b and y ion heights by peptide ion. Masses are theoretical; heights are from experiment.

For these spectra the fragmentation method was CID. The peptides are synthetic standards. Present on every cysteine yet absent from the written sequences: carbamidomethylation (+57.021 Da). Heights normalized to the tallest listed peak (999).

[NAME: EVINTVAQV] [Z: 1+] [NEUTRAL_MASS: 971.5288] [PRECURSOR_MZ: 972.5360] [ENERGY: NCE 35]
ProductMz    int          annotation
317.182      14           y3
342.202      13           b3
416.250      25           y4
456.245      29           b4
517.298      68           y5
557.293      153          b5
631.341      170          y6
656.361      805          b6
727.398      473          b7
744.425      202          y7
843.493      5            y8
855.457      999          b8

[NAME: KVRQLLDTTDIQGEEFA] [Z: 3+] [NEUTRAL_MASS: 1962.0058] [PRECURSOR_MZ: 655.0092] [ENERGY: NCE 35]
ProductMz    int          annotation
192.640      1            b3²⁺
228.171      2            b2
237.123      38           y2
313.211      5            b5²⁺
366.166      12           y3
369.753      12           b6²⁺
384.272      4            b3
427.266      15           b7²⁺
477.790      4            b8²⁺
495.209      5            y4
512.330      3            b4
528.314      13           b9²⁺
552.230      29           y5
585.828      14           b10²⁺
625.414      288          b5
642.370      77           b11²⁺
680.289      19           y6
706.399      187          b12²⁺
734.910      29           b13²⁺
738.498      3            b6
793.373      5            y7
799.431      172          b14²⁺
853.525      8            b7
863.952      999          b15²⁺
868.429      6            y15²⁺
908.400      11           y8
917.963      24           y16²⁺
937.486      200          b16²⁺
954.573      1            b8
1009.447     3            y9
1055.621     1            b9
1110.495     3            y10
1170.648     1            b10
1225.522     2            y11

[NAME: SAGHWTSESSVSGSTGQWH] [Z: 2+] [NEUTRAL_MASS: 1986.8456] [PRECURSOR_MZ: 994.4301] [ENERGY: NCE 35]
ProductMz    int          annotation
342.156      83           y2
353.157      81           b4
470.215      16           y3
472.199      7            b9²⁺
523.239      8            y10²⁺
527.236      58           y4
539.236      192          b5
565.249      4            b11²⁺
628.284      102          y5
637.276      8            b13²⁺
640.284      187          b6
715.316      128          y6
725.316      15           y14²⁺
727.316      91           b7
731.316      43           b15²⁺
772.337      326          y7
818.355      33           y15²⁺
856.358      242          b8
859.369      813          y8
886.885      284          y16²⁺
915.396      337          y17²⁺
916.895      999          b18²⁺
943.390      131          b9
950.914      93           y18²⁺
958.438      308          y9
1030.422     78           b10
1045.470     189          y10
1129.491     441          b11
1132.502     375          y11
1216.523     200          b12
1261.544     125          y12
1273.544     85           b13
1348.576     366          y13
1360.576     76           b14
1449.624     491          y14
1461.624     80           b15
1518.646     28           b16
1635.703     264          y15
1646.704     140          b17
1829.784     4            y17
1832.783     231          b18

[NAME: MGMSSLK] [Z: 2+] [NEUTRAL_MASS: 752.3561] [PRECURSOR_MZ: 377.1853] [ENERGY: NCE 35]
ProductMz    int          annotation
147.113      10           y1
189.069      81           b2
260.197      3            y2
283.154      5            y5²⁺
311.665      1            y6²⁺
320.110      33           b3
347.229      14           y3
407.142      5            b4
434.261      116          y4
494.174      2            b5
565.301      217          y5
607.258      5            b6
622.323      999          y6

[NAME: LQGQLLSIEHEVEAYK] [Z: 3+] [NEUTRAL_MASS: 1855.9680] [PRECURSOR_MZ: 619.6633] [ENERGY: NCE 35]
ProductMz    int          annotation
242.150      41           b2
255.632      1            y4²⁺
299.171      7            b3
305.166      1            y5²⁺
310.176      3            y2
381.213      7            y3
427.230      3            b4
438.217      8            y7²⁺
502.738      4            y8²⁺
510.256      4            y4
540.314      4            b5
559.280      9            y9²⁺
560.311      1            b10²⁺
602.796      38           y10²⁺
609.324      9            y5
653.398      5            b6
659.338      51           y11²⁺
674.367      1            b12²⁺
715.880      55           y12²⁺
738.367      8            y6
738.888      8            b13²⁺
740.430      2            b7
774.407      1            b14²⁺
808.420      999          y14²⁺
853.514      1            b8
855.938      4            b15²⁺
872.449      52           y15²⁺
875.426      9            y7
982.557      1            b9
1004.468     5            y8
1117.552     2            y9
1119.616     1            b10
1204.584     6            y10
1317.668     1            y11
1347.727     1            b12
1430.753     1            y12

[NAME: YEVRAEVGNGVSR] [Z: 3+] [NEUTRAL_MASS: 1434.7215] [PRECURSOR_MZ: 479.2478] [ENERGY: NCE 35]
ProductMz    int          annotation
209.624      15           y4²⁺
266.646      64           y5²⁺
293.113      900          b2
295.156      52           y6²⁺
361.219      414          y3
392.182      71           b3
409.212      11           y8²⁺
418.241      898          y4
444.730      23           y9²⁺
509.751      188          b9²⁺
522.781      154          y10²⁺
532.284      579          y5
538.262      173          b10²⁺
548.283      65           b4
587.796      120          b11²⁺
589.305      999          y6
619.320      152          b5
631.312      40           b12²⁺
636.836      437          y12²⁺
688.374      208          y7
748.362      683          b6
817.416      8            y8
847.431      335          b7
888.453      13           y9
904.452      200          b8
1018.495     11           b9
1075.517     28           b10
1174.585     1            b11

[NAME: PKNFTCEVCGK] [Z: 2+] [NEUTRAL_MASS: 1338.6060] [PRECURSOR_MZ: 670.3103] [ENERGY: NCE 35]
ProductMz    int          annotation
204.134      27           y2
226.155      168          b2
340.198      68           b3
364.165      190          y3
374.676      6            b6²⁺
427.181      5            y7²⁺
439.197      2            b7²⁺
463.233      178          y4
487.266      93           b4
557.736      21           y9²⁺
568.747      9            b9²⁺
588.314      72           b5
592.276      82           y5
597.258      26           b10²⁺
621.784      418          y10²⁺
748.345      49           b6
752.307      205          y6
853.354      384          y7
877.387      131          b7
976.456      216          b8
1000.423     341          y8
1114.466     999          y9
1136.486     118          b9
1193.508     47           b10
1242.561     16           y10

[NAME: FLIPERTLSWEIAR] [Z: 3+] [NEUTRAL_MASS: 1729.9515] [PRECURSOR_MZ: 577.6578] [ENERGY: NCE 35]
ProductMz    int          annotation
175.119      1            y1
246.156      3            y2
261.160      167          b2
337.685      4            y5²⁺
359.240      8            y3
374.244      89           b3
381.201      10           y6²⁺
429.248      4            b7²⁺
485.790      26           b8²⁺
488.267      12           y8²⁺
488.283      12           y4
529.306      13           b9²⁺
566.317      9            y9²⁺
622.345      6            b10²⁺
630.838      3            y10²⁺
674.362      10           y5
679.365      999          y11²⁺
686.867      5            b11²⁺
735.907      396          y12²⁺
743.409      7            b12²⁺
756.440      1            b6
761.394      28           y6
778.927      1            b13²⁺
792.449      11           y13²⁺
857.488      2            b7
874.478      1            y7
970.572      5            b8
975.526      1            y8
1057.604     3            b9
1131.627     1            y9
1243.683     1            b10

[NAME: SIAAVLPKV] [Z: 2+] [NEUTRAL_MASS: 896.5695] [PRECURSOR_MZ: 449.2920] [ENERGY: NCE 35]
ProductMz    int          annotation
201.123      303          b2
246.181      40           y2
272.160      123          b3
278.197      2            y5²⁺
343.198      454          b4
343.234      454          y3
349.234      55           y7²⁺
390.753      28           b8²⁺
442.266      76           b5
456.318      208          y4
555.350      415          b6
555.386      415          y5
626.424      176          y6
652.403      11           b7
697.461      999          y7
780.498      42           b8
810.545      1            y8

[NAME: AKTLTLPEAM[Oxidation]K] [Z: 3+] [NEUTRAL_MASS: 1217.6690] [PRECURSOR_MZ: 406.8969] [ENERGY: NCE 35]
ProductMz    int          annotation
147.113      9            y1
147.578      9            y2²⁺
151.097      1            b3²⁺
183.096      6            y3²⁺
200.139      13           b2
258.163      16           b5²⁺
294.148      29           y2
296.144      999          y5²⁺
301.187      154          b3
314.705      376          b6²⁺
352.686      47           y6²⁺
363.231      22           b7²⁺
365.185      22           y3
414.271      14           b4
427.753      15           b8²⁺
459.752      3            y8²⁺
463.271      6            b9²⁺
494.228      34           y4
510.276      239          y9²⁺
515.319      97           b5
536.789      7            b10²⁺
574.323      5            y10²⁺
591.281      540          y5
628.403      464          b6
704.365      9            y6
725.456      1            b7
805.412      2            y7
925.535      1            b9